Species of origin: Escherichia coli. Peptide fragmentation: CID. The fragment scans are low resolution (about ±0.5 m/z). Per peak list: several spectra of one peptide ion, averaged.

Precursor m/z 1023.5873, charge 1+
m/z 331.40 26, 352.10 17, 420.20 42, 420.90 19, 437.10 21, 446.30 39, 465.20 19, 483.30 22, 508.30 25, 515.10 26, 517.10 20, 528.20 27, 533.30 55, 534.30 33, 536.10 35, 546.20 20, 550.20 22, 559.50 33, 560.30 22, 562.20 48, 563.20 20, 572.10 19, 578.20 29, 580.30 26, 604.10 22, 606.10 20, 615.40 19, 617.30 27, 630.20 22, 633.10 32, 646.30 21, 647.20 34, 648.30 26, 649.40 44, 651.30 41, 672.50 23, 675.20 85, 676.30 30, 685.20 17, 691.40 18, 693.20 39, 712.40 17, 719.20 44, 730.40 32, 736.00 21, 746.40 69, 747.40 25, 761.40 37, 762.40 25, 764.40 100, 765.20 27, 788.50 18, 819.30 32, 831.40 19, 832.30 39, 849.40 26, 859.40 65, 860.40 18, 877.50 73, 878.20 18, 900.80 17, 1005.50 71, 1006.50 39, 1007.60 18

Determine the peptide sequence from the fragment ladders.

The precursor, m/z 1023.5873 with charge state 1+, has neutral mass 1022.580 Da.

The y ladder begins at 19.018 (water plus a proton) and is read from the C-terminus:
y? 446.30: +427.28 = an unresolved gap
y? 559.50: +113.20 = L/I
y? 672.50: +113.00 = L/I
y? 819.30: +146.80 = F
Delta mass, final y ion to intact peptide (MH+): 204.29 = perhaps C + T, or F + G, or G + M(+15.99) (order unknown)

The b series goes from the N-terminus, and its starting value is a proton (1.007):
b? 352.10: +351.09 = an unresolved gap
b? 465.20: +113.10 = L/I
b? 578.20: +113.00 = L/I
b? 693.20: +115.00 = D
b? 764.40: +71.20 = A
b? 877.50: +113.10 = L/I
Difference between MH+ less water and the last b ion: 128.08 = K/Q

Sequence with mass gaps: <204.29>FLLDAL(K/Q). Read L as L or I.

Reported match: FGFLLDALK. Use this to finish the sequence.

The gap of 204.29 is FG, calculated 204.090.
Its calculated mass is 1022.580 Da, and the precursor gives 1022.580.

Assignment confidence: 99%
Fragment annotation: b3 = 352.10; y4 = 446.30; b4 = 465.20; y5 = 559.50; b5 = 578.20; y6 = 672.50; b6-H2O = 675.20; b6-H2O M+1 = 676.30; b6 = 693.20; b7-H2O = 746.40; b7-H2O M+1 = 747.40; b7 = 764.40; y7 = 819.30; a8 = 849.40; b8-H2O = 859.40; b8-H2O M+1 = 860.40; b8 = 877.50; p-H2O = 1005.50